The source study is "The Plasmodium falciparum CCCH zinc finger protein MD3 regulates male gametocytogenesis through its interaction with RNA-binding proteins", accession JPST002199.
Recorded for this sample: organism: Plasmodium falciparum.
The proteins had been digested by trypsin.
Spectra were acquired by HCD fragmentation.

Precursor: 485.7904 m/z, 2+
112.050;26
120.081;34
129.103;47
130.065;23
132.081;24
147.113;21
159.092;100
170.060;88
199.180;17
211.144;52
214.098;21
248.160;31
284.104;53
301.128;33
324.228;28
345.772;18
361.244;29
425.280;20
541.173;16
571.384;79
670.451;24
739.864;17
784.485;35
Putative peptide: WNVPIITK - firm
PTMs: none; Calculated monoisotopic mass: 969.5648 Da; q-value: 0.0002
Peaks accounted for: 129.103: y1-18 | 147.113: y1 | 159.092: W immonium | 211.144: internal PI | 248.160: y2 | 284.104: b2-17 | 301.128: b2 | 324.228: internal PII | 361.244: y3 | 571.384: y5 | 670.451: y6 | 784.485: y7